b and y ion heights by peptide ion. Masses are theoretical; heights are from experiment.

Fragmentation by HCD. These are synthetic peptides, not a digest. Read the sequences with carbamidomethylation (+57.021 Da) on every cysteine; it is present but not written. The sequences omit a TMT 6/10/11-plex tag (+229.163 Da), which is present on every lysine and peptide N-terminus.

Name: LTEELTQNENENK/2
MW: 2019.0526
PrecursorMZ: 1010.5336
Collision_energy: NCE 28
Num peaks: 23
343.254 83 b1
376.276 53 y1
444.302 30 b2
490.319 93 y2
573.345 73 b3
619.361 27 y3
702.387 97 b4
733.404 63 y4
815.471 100 b5
862.447 23 y5
916.519 57 b6
976.490 80 y6
1044.578 43 b7
1104.548 57 y7
1158.620 20 b8
1205.596 83 y8
1287.663 33 b9
1318.680 50 y9
1401.706 13 b10
1447.723 27 y10
1530.749 27 b11
1576.765 13 y11
1677.813 23 y12

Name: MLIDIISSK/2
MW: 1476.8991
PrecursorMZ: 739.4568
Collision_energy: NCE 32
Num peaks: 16
361.211 60 b1
376.276 20 y1
463.308 24 y2
474.295 63 b2
550.340 59 y3
587.379 43 b3
663.424 47 y4
702.406 100 b4
776.508 65 y5
815.490 35 b5
891.535 44 y6
928.574 24 b6
1004.619 26 y7
1015.606 8 b7
1102.638 2 b8
1117.703 22 y8

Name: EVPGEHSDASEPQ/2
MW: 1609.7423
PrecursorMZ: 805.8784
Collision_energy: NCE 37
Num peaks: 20
147.076 25 y1
244.129 100 y2
359.213 13 b1
439.732 22 b6(2+)
458.281 25 b2
483.248 12 b7(2+)
540.762 57 b8(2+)
555.334 1 b3
576.280 25 b9(2+)
612.355 4 b4
619.796 9 b10(2+)
684.317 6 b11(2+)
732.844 1 b12(2+)
741.398 19 b5
878.457 4 b6
965.489 1 b7
1080.516 4 b8
1151.553 2 b9
1238.585 2 b10
1367.628 4 b11

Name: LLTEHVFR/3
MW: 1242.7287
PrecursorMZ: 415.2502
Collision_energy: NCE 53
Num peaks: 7
175.119 52 y1
322.187 19 y2
343.254 100 b1
421.256 16 y3
456.338 24 b2
557.386 5 b3
558.315 2 y4

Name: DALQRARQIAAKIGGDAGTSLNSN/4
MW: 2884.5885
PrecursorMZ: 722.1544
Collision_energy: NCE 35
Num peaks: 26
133.061 31 y1
220.093 43 y2
334.136 10 y3
345.197 14 b1
390.230 1 b8(3+)
407.243 3 b5(2+)
416.234 3 b2
451.604 1 b10(3+)
520.812 4 b7(2+)
529.318 1 b3
584.841 10 b8(2+)
594.369 7 b12(3+)
641.383 1 b9(2+)
651.070 3 b14(3+)
657.377 4 b4
670.078 7 b15(3+)
708.420 100 b16(3+)
732.099 7 b17(3+)
751.106 24 b18(3+)
784.789 17 b19(3+)
813.799 53 b20(3+)
847.807 3 y23(3+)
851.494 33 b21(3+)
889.508 47 b22(3+)
918.519 6 b23(3+)
1062.126 3 b16(2+)

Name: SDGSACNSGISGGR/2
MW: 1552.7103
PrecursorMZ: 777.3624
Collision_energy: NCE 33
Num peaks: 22
175.119 15 y1
289.162 8 y3
317.202 15 b1
376.194 13 y4
432.229 100 b2
489.251 9 b3
546.299 5 y6
576.283 12 b4
633.331 11 y7
647.320 18 b5
747.374 9 y8
807.350 11 b6
907.405 10 y9
921.393 15 b7
978.442 10 y10
1008.425 8 b8
1065.447 34 b9
1122.496 78 y12
1178.531 22 b10
1237.523 22 y13
1265.563 7 b11
1379.606 11 b13

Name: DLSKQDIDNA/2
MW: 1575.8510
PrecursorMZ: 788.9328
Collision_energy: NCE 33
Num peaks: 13
204.098 1 y2
345.197 25 b1
458.281 8 b2
515.818 8 b5(2+)
545.313 5 b3
573.332 100 b6(2+)
629.874 8 b7(2+)
687.387 54 b8(2+)
744.409 14 b9(2+)
1032.552 1 y7
1119.584 2 y8
1145.657 2 b6
1232.668 3 y9

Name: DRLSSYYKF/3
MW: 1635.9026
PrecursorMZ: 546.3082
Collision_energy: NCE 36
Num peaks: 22
166.086 16 y1
251.153 30 b2(2+)
307.695 5 b3(2+)
345.197 16 b1
351.211 6 b4(2+)
394.727 11 b5(2+)
425.239 5 y4(2+)
476.258 23 b6(2+)
501.298 6 b2
523.344 100 y2
557.790 22 b7(2+)
646.864 30 y8(2+)
686.407 95 y3
701.414 5 b4
736.419 4 b8(2+)
788.446 8 b5
849.471 32 y4
936.503 23 y5
951.510 17 b6
1023.535 16 y6
1114.573 25 b7
1136.619 13 y7